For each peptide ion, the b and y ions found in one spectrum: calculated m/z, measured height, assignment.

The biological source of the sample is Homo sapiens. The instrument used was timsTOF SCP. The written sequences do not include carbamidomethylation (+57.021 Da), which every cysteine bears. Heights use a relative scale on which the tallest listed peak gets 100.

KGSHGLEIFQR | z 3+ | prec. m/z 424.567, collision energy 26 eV
303.178	42	y2
355.185	75	b7^2
410.215	63	b4
411.727	81	b8^2
450.246	51	y3
467.236	45	b5
500.272	50	y8^2
563.330	27	y4
572.299	100	y10^2
580.320	28	b6
692.373	44	y5
709.363	36	b7
805.457	66	y6

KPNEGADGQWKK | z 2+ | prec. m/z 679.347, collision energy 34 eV
461.287	64	y3
469.241	54	b4
646.367	59	y5
712.326	100	b7
761.394	42	y6
832.431	41	y7
889.453	60	y8
897.406	37	b9
1018.495	72	y9
1083.485	26	b10
1211.580	14	b11
1229.591	36	y11

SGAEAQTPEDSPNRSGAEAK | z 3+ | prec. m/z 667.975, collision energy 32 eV
216.098	39	b3
345.140	41	b4
416.178	64	b5
508.760	66	y10^2
544.236	60	b6
566.273	80	y11^2
630.794	100	y12^2
645.284	88	b7
679.321	87	y13^2
718.384	32	y7
729.845	76	y14^2
793.874	70	y15^2
829.392	70	y16^2
893.914	70	y17^2
929.432	55	y18^2
1016.512	20	y10

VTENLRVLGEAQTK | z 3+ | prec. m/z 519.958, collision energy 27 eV
248.160	21	y2
357.201	41	b6^2
447.256	16	y4
501.291	27	y9^2
557.833	27	y10^2
576.299	19	y5
614.854	37	y11^2
633.320	14	y6
679.375	60	y12^2
713.394	24	b6
729.899	100	y13^2
746.404	22	y7
812.462	22	b7

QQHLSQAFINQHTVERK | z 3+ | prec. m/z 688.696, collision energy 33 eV
394.183	39	b3
432.257	53	y3
506.270	95	y8^2
507.267	43	b4
531.325	55	y4
632.373	49	y5
636.346	84	y10^2
769.432	37	y6
779.410	76	y13^2
793.395	41	b7
835.952	18	y14^2
904.482	53	y15^2
940.464	92	b8
1011.533	100	y8
1124.617	46	y9

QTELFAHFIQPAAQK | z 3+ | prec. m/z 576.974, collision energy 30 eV
346.208	100	y3
417.246	42	y4
487.740	69	b8^2
514.298	29	y5
520.288	12	y9^2
544.282	71	b9^2
555.806	58	y10^2
608.311	41	b10^2
629.341	59	y11^2
642.357	54	y6
685.883	65	y12^2
750.404	77	y13^2
755.441	22	y7
800.928	65	y14^2
902.509	55	y8
974.473	23	b8
1087.557	12	b9
1215.616	44	b10

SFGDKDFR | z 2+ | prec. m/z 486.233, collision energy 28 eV
292.129	72	b3
322.187	93	y2
565.309	86	y4
680.336	88	y5
737.358	100	y6

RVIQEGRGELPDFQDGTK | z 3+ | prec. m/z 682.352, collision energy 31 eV
305.182	38	y3
420.209	49	y4
497.319	67	b4
513.278	90	b9^2
569.820	100	b10^2
626.362	75	b5
675.860	76	b12^2
683.383	12	b6
695.336	32	y6
710.347	17	y13^2
749.394	55	b13^2
870.937	57	b15^2
895.439	58	y16^2
907.416	30	y8
949.971	40	b17^2
1020.500	48	y9

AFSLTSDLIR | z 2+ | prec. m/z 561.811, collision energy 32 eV
401.287	79	y3
603.346	59	y5
704.394	100	y6
817.478	48	y7
904.510	46	y8

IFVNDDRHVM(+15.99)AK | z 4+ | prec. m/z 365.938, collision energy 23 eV
218.150	27	y2
360.228	52	b3
474.271	58	b4
551.259	100	y9^2
600.793	59	y10^2
601.313	96	y5
757.414	32	y6
1101.511	34	y9

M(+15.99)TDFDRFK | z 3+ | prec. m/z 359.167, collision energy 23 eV
283.158	65	y4^2
356.692	67	y5^2
414.206	100	y6^2
450.282	22	y3
464.730	49	y7^2
565.309	48	y4
712.378	38	y5
827.405	33	y6

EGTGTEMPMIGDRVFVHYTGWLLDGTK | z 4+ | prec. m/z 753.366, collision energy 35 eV
305.182	38	y3
345.140	84	b4
533.293	52	y5
575.231	52	b6
577.298	64	y10^2
645.828	100	y11^2
832.456	12	y7
889.478	29	y8
990.525	34	y9
1039.047	48	y18^2
1153.589	42	y10
1218.614	51	y21^2
1290.648	6	y11